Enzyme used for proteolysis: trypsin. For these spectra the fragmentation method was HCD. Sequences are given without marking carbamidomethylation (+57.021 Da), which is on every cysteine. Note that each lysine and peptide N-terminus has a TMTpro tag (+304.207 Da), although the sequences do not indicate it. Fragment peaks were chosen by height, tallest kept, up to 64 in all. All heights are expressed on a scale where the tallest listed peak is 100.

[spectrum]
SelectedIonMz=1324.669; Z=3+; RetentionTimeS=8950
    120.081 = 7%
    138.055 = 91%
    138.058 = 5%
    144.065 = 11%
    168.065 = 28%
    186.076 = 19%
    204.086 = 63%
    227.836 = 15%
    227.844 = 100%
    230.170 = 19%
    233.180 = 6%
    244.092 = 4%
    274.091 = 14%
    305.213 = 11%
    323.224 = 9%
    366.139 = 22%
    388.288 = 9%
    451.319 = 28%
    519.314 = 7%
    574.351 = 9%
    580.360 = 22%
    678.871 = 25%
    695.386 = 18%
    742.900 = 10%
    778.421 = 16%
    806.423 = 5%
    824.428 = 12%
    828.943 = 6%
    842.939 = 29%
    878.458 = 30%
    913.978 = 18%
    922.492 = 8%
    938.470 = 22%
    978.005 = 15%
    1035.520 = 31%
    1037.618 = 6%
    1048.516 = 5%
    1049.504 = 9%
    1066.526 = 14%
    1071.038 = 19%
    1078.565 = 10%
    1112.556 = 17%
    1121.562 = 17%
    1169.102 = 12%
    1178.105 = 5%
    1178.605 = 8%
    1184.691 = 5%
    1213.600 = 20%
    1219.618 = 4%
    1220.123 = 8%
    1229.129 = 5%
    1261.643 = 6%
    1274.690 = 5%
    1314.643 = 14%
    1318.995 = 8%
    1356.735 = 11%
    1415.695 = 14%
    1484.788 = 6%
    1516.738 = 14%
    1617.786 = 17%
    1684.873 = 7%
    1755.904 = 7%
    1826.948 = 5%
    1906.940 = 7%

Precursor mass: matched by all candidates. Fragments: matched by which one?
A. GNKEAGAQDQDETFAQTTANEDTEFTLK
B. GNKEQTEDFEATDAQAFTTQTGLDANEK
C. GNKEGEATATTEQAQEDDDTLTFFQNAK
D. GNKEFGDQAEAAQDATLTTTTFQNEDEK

Option: D; peptide: GNKEFGDQAEAAQDATLTTTTFQNEDEK. Ion types: b and y; matched: 3 for A, 4 for B, 3 for C and 30 for D.

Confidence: 0.99
Annotated peaks: 451.319 -> y1, 580.360 -> y2, 695.386 -> y3, 824.428 -> y4, 938.470 -> y5, 1066.526 -> y6, 1213.600 -> y7, 1314.643 -> y8, 1415.695 -> y9, 1516.738 -> y10, 1617.786 -> y11, 1037.618 -> b4, 519.314 -> b4^2, 1184.691 -> b5, 1356.735 -> b7, 678.871 -> b7^2, 1484.788 -> b8, 742.900 -> b8^2, 778.421 -> b9^2, 1684.873 -> b10, 842.939 -> b10^2, 1755.904 -> b11, 878.458 -> b11^2, 1826.948 -> b12, 913.978 -> b12^2, 978.005 -> b13^2, 1035.520 -> b14^2, 1071.038 -> b15^2, 1121.562 -> b16^2, 1178.105 -> b17^2, 806.423 -> y4-18, 1048.516 -> y6-18, 1049.504 -> y6-17, 1112.556 -> b16-18^2, 1169.102 -> b17-18^2, 1219.618 -> b18-18^2, 1220.123 -> b18-17^2, 1318.995 -> precursor-17^3, 244.092 -> internal DQ, 120.081 -> immonium F, 305.213 -> cleaved tag, 1178.605 -> b17^2 iso1